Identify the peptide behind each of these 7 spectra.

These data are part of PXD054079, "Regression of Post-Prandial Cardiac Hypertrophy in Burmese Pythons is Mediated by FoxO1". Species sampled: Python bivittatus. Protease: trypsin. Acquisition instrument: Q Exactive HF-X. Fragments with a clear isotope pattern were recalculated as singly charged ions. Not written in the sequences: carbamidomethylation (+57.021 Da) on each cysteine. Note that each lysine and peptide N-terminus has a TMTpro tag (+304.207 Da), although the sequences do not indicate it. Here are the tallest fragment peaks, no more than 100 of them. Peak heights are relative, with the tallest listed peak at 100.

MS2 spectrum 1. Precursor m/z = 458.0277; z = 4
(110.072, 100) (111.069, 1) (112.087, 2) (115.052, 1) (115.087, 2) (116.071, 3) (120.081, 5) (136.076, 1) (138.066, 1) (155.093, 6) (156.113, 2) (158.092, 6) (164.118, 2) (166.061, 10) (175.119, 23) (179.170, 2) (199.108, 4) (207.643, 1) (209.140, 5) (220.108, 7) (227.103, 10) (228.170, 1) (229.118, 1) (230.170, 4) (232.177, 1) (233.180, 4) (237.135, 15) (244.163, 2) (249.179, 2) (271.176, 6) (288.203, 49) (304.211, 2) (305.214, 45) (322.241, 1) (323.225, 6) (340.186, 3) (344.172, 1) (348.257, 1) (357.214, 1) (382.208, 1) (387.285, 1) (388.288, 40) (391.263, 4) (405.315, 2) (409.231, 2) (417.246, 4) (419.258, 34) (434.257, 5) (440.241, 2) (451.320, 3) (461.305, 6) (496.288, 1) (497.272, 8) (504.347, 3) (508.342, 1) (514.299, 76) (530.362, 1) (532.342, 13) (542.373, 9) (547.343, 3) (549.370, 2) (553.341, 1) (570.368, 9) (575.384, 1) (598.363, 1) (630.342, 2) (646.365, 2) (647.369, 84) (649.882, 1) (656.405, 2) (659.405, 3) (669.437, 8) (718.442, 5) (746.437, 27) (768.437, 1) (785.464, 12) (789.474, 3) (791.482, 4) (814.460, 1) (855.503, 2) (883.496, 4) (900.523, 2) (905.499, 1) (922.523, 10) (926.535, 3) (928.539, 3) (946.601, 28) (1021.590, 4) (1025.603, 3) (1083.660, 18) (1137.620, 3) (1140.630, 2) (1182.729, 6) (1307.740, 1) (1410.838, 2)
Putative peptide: NLDVHKPEIR (99%)
Modifications: only the fixed ones
Elemental formula: C69[13C]14H139N19[15N]4O22
Backbone bonds with an ion: 9 of 9
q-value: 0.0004
Protein match: Protein-lysine methyltransferase METTL21C (METTL21C, A0A9F2NVM0)
Residues: 151-160
Fragment matches: [(110.072, "imm. H"), (647.369, "b3"), (514.299, "y4"), (288.203, "y2"), (305.214, "cleaved tag"), (419.258, "b1"), (946.601, "y5"), (746.437, "b4"), (175.119, "y1"), (1083.660, "y6"), (237.135, "int VH"), (532.342, "b2"), (227.103, "int PE"), (570.368, "int HK"), (542.373, "int HK-CO"), (497.272, "y4-NH3"), (669.437, "int VHK"), (271.176, "y2-NH3"), (1182.729, "y7"), (158.092, "y1-NH3"), (718.442, "a4"), (209.140, "int VH-CO"), (417.246, "y3"), (883.496, "b5"), (199.108, "int PE-CO"), (391.263, "a1"), (504.347, "a2"), (659.405, "int KPE"), (340.186, "int PEI"), (630.342, "b3-NH3"), (855.503, "a5"), (112.087, "imm. R-NH3"), (1410.838, "y9"), (530.362, "int KP"), (496.288, "y4-H2O"), (229.118, "int LD")]

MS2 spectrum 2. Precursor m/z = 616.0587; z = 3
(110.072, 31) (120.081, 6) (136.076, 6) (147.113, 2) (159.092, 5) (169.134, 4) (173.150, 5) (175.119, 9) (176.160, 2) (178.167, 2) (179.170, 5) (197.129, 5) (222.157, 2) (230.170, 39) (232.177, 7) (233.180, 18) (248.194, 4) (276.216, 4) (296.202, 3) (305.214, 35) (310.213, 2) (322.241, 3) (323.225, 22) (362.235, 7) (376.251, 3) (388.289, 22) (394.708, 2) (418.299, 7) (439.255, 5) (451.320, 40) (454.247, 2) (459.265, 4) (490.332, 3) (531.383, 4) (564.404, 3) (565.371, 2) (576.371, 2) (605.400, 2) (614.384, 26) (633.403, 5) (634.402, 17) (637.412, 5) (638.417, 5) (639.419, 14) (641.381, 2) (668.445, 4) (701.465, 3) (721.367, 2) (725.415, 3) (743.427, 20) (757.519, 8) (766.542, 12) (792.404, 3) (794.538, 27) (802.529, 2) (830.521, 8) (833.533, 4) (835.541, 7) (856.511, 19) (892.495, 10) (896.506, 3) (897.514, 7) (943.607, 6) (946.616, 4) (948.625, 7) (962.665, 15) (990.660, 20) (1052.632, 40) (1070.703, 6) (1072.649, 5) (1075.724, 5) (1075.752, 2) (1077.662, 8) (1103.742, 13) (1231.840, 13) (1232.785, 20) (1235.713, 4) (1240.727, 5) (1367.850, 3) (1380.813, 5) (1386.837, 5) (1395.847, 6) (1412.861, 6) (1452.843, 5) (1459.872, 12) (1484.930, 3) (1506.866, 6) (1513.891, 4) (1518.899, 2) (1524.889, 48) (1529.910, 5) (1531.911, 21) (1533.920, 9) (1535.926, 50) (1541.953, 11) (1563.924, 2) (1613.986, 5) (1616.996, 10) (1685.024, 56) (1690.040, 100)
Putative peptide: GKPVLEYK (99%)
Modifications: only the fixed ones
Elemental formula: C68[13C]21H147N13[15N]6O21
Backbone bonds with an ion: 6 of 7
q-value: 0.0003
Protein match: YTH domain-containing family protein (YTHDC1, A0A9F2WF35)
Residues: 109-116
Fragment matches: [(451.320, "y1"), (1052.632, "y6"), (305.214, "cleaved tag"), (794.538, "b2"), (614.384, "y2"), (1232.785, "b6"), (743.427, "y3"), (990.660, "b4"), (856.511, "y4"), (962.665, "a4"), (1103.742, "b5"), (766.542, "a2"), (362.235, "b1"), (136.076, "imm. Y"), (1395.847, "b7"), (439.255, "int PVLE"), (1367.850, "a7"), (725.415, "y3-H2O"), (1484.930, "y7"), (1075.752, "a5"), (310.213, "int PVL")]

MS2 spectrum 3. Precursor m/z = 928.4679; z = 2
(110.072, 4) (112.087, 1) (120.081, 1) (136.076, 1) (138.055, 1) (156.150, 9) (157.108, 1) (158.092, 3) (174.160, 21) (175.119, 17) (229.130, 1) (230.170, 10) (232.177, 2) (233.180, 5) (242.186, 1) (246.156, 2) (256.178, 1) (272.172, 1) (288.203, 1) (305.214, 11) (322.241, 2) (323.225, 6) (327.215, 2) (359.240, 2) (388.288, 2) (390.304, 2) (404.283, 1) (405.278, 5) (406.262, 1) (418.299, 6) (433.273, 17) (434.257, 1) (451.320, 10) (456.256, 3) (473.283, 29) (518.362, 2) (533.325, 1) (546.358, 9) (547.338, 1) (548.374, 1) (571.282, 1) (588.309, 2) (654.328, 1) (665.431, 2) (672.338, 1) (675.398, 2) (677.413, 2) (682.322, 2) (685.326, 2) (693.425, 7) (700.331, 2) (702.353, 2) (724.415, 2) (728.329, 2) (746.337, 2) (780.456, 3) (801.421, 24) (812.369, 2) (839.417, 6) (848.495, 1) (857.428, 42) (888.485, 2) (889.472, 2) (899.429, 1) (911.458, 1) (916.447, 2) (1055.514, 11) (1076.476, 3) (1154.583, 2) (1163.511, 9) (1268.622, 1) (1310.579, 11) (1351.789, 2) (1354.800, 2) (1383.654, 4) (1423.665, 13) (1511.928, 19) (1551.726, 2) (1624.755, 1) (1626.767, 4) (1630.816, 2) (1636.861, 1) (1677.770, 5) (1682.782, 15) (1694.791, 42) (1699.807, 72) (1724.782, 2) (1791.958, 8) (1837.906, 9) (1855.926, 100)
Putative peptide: QLFSCDVNDNLAR (99%)
Modifications: only the fixed ones
Elemental formula: C72[13C]7H127N21[15N]2O26S
Backbone bonds with an ion: 12 of 12
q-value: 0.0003
Protein match: UBAP1-MVB12-associated (UMA)-domain containing protein 1 isoform X1 (UMAD1, A0A9F5IBT0)
Residues: 124-136
Fragment matches: [(1855.926, "p"), (473.283, "y4"), (801.421, "y7"), (175.119, "y1"), (433.273, "b1"), (1423.665, "y12"), (305.214, "cleaved tag"), (1310.579, "y11"), (1055.514, "b6"), (546.358, "b2"), (1163.511, "y10"), (693.425, "b3"), (405.278, "a1"), (1383.654, "b9"), (1076.476, "y9"), (456.256, "y4-NH3"), (158.092, "y1-NH3"), (780.456, "b4"), (1154.583, "b7"), (702.353, "y6"), (916.447, "y8"), (588.309, "y5"), (518.362, "a2"), (359.240, "y3"), (665.431, "a3"), (246.156, "y2"), (685.326, "y6-NH3"), (112.087, "imm. R-NH3"), (229.130, "y2-NH3"), (157.108, "y1-H2O"), (120.081, "imm. F"), (899.429, "y8-NH3"), (571.282, "y5-NH3"), (1268.622, "b8")]

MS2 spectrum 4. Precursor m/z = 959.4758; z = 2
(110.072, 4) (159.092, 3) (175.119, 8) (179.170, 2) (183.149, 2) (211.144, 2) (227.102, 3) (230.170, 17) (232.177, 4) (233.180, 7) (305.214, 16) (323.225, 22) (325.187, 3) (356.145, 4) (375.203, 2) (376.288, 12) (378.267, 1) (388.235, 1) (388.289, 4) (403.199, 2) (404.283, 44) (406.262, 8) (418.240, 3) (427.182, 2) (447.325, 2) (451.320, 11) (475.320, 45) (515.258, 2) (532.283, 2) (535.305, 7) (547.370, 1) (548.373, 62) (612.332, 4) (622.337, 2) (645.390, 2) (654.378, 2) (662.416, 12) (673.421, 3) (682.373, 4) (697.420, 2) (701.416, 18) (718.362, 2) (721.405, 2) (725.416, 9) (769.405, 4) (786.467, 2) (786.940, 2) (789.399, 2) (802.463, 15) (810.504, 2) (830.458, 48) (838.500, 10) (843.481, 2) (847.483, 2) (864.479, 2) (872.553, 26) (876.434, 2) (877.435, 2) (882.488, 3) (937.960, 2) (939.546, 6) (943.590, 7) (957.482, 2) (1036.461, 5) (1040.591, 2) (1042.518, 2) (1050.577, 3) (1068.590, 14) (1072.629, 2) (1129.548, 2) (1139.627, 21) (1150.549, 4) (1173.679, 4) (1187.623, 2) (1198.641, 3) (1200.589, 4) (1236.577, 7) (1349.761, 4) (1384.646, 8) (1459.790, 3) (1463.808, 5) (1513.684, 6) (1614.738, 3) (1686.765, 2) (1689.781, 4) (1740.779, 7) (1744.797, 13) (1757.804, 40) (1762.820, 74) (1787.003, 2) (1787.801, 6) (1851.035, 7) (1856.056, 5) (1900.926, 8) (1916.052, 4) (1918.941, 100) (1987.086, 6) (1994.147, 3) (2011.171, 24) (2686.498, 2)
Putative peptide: TEFSLCSAWNSGVR (90%)
Modifications: only the fixed ones
Elemental formula: C77[13C]7H129N21[15N]2O26S
Backbone bonds with an ion: 11 of 13
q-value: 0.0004
Protein match: MICOS complex subunit MIC13 (CUNH19orf70, A0A9F2R9T9)
Residues: 69-82
Fragment matches: [(305.214, "cleaved tag"), (175.119, "y1"), (406.262, "b1"), (535.305, "b2"), (1236.577, "y11"), (1036.461, "y9"), (682.373, "b3"), (769.405, "b4"), (1200.589, "b8"), (159.092, "imm. W"), (882.488, "b5"), (418.240, "y4"), (718.362, "y6"), (654.378, "a3"), (789.399, "y7"), (1129.548, "b7"), (515.258, "y5-NH3"), (876.434, "y8"), (532.283, "y5"), (1042.518, "b6"), (864.479, "b5-H2O"), (378.267, "a1")]

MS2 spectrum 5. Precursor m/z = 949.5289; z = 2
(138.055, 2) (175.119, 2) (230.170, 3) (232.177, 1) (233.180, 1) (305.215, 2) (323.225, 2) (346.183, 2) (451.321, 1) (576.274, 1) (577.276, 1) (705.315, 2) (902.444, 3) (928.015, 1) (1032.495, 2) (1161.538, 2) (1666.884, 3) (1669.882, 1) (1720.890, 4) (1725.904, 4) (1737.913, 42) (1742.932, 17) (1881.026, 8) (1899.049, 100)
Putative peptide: KEVVEETENGR (90%)
Modifications: only the fixed ones
Elemental formula: C68[13C]14H138N18[15N]4O28
Backbone bonds with an ion: 6 of 10
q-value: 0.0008
Protein match: Prothymosin alpha isoform X1 (PTMA, A0A9F2WL02)
Residues: 21-31
Fragment matches: [(1161.538, "y10"), (346.183, "y3"), (175.119, "y1"), (1032.495, "y9"), (705.315, "y6"), (305.215, "cleaved tag"), (576.274, "y5")]

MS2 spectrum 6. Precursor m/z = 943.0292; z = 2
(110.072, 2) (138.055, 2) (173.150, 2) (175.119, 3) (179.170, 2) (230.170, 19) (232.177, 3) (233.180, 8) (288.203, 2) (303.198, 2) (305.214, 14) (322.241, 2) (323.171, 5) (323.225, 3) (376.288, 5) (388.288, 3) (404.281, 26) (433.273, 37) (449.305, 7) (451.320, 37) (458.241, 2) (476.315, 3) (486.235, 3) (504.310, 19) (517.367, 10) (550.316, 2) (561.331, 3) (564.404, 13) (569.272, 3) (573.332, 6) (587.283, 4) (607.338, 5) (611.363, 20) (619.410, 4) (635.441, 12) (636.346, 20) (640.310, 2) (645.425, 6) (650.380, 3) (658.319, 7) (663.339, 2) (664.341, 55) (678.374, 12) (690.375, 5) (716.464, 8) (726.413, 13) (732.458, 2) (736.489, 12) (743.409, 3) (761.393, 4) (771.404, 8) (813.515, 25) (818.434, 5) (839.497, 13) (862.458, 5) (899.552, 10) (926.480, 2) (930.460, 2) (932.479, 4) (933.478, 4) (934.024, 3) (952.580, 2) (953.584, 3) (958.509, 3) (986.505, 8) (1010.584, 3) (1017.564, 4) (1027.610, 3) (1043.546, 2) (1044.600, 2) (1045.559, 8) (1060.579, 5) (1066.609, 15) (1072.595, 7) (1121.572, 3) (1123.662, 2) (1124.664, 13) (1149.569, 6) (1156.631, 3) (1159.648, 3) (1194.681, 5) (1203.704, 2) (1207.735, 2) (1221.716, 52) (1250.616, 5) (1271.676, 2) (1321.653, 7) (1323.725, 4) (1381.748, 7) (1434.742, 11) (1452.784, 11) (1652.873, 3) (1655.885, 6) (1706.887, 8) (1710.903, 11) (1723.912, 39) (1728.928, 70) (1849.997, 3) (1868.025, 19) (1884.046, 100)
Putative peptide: QACPPQYTAIK (99%)
Modifications: only the fixed ones
Elemental formula: C72[13C]14H139N17[15N]4O23S
Backbone bonds with an ion: 10 of 10
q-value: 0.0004
Protein match: 3'(2'),5'-bisphosphate nucleotidase 1 (BPNT1, A0A9F3QTQ8)
Residues: 98-108
Fragment matches: [(664.341, "b3"), (1221.716, "y8"), (451.320, "y1"), (433.273, "b1"), (636.346, "a3"), (611.363, "y8^2"), (504.310, "b2"), (305.214, "cleaved tag"), (1124.664, "y7"), (564.404, "y2"), (635.441, "y3"), (736.489, "y4"), (1434.742, "b10"), (1452.784, "y10"), (899.552, "y5"), (986.505, "b6"), (1381.748, "y9"), (1321.653, "b9"), (658.319, "int PPQYTA"), (1149.569, "b7"), (1250.616, "b8"), (323.171, "int PPQ"), (761.393, "b4"), (587.283, "int PPQYT"), (934.024, "p-H2O^2"), (486.235, "int PPQY"), (476.315, "a2"), (958.509, "a6"), (1010.584, "y6-NH3"), (1121.572, "a7"), (1027.610, "y6"), (1203.704, "y8-H2O")]

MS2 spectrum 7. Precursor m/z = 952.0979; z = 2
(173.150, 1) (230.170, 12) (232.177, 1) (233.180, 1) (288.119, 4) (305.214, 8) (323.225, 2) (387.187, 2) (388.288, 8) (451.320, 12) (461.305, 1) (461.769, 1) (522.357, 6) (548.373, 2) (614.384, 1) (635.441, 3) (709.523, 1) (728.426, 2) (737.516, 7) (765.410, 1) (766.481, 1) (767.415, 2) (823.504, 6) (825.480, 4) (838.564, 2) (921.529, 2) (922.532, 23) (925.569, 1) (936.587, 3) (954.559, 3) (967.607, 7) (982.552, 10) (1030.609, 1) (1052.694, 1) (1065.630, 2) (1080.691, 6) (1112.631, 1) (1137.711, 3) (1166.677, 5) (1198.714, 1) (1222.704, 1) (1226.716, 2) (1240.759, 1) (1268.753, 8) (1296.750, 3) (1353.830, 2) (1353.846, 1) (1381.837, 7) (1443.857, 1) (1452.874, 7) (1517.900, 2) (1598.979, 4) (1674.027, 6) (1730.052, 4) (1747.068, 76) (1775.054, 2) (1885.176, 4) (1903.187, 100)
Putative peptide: KTEIGMLAK (99%)
Modifications: only the fixed ones
Elemental formula: C67[13C]21H154N14[15N]6O22S
Backbone bonds with an ion: 8 of 8
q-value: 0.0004
Protein match: GTP:AMP phosphotransferase AK3, mitochondrial (AK3, A0A9F2R087)
Residues: 49-57
Fragment matches: [(1903.187, "p"), (451.320, "y1"), (305.214, "cleaved tag"), (1268.753, "b6"), (737.516, "b1"), (1381.837, "b7"), (1452.874, "b8"), (967.607, "b3"), (823.504, "y5"), (1080.691, "b4"), (522.357, "y2"), (1166.677, "y8"), (635.441, "y3"), (1137.711, "b5"), (936.587, "y6"), (1065.630, "y7"), (838.564, "b2"), (1240.759, "a6"), (1052.694, "a4"), (766.481, "y4"), (1353.846, "a7"), (709.523, "a1")]